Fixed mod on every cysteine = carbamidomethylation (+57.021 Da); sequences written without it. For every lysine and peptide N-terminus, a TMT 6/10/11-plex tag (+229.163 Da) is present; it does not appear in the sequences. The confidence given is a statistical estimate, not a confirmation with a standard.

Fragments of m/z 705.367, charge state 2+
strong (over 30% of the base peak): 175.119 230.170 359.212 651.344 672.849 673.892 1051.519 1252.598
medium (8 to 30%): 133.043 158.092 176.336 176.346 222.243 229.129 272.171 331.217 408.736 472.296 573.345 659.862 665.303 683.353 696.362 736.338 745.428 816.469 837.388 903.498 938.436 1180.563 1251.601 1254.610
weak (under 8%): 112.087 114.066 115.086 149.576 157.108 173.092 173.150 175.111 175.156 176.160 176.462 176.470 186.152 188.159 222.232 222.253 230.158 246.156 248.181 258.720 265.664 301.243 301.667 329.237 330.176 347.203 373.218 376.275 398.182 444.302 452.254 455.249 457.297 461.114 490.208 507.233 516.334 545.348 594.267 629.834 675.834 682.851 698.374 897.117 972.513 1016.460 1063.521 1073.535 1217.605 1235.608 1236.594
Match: ELTTAASCTAR
Certainty: firm, 99%
Protein: tRNA-specific 2-thiouridylase MnmA (mnmA, A0ABX6NMF9)
Neutral mass: 1408.719 Da
Assigned peaks: imm R-NH3 (112.087) | imm C(cam) (133.043) | y1-H2O (157.108) | y1-NH3 (158.092) | y1 (175.119) | y2-NH3 (229.129) | intact tag (230.170) | y2 (246.156) | y3-NH3 (330.176) | a1 (331.217) | y3 (347.203) | b1 (359.212) | a2 (444.302) | b2 (472.296) | y4-NH3 (490.208) | y4 (507.233) | a3 (545.348) | b3 (573.345) | y5 (594.267) | y6 (665.303) | precursor-H2O(2+) (696.362) | y7 (736.338) | b5 (745.428) | b6 (816.469) | y8 (837.388) | b7 (903.498) | y9 (938.436) | y10 (1051.519) | b8 (1063.521) | b10-H2O (1217.605) | b10 (1235.608)

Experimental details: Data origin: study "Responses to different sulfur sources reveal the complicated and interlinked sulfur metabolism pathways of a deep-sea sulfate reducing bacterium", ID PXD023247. The analysed material came from Oceanidesulfovibrio marinus. Digestion: trypsin. Tandem mass spectra were obtained on Q Exactive Plus by means of HCD fragmentation.